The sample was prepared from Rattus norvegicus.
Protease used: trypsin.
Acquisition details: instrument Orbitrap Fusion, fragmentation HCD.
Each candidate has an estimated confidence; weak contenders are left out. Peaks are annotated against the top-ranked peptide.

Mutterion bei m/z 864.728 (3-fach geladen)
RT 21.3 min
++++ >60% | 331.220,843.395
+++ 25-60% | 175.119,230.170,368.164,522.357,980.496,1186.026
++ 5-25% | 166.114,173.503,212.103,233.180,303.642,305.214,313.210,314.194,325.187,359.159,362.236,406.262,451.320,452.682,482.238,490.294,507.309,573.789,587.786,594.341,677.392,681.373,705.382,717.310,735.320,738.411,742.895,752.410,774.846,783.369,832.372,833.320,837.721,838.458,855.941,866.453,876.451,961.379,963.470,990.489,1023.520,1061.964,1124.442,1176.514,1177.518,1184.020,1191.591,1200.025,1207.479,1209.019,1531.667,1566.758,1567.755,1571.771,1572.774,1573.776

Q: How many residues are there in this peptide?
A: Length: 19 residues.

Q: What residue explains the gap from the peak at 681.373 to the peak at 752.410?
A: Observed 71.037, residue mass 71.037, matched to alanine (A).

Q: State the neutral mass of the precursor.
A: That works out to 2591.162 Da: (m/z − 1.00728) × 3.

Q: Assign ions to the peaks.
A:
ion	m/z
y2++	166.11
y1	175.12
y4++	303.64
cleaved tag	305.21
y2-H2O	313.21
y2-NH3	314.19
internal-PNL	325.19
y2	331.22
y5-H2O++	359.16
y5++	368.16
b1	406.26
b2	507.31
b3	594.34
b4	681.37
y5-H2O	717.31
y5	735.32
b5	752.41
y6-NH3	833.32
a6	838.46
parent-CH4SO+++	843.40
b6	866.45
y7-NH3	961.38
b7-NH3	963.47
b7	980.50
y8-NH3	1124.44
b9	1191.59

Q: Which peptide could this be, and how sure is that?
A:
1) [TMTpro]-TTSSANNPNLM[Oxidation]YQDEC[Carbamidomethyl]DRR [99%]

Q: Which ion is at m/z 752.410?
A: The peak at m/z 752.410 belongs to b5, i.e. the first 5 residues (TTSSA), charge 1+.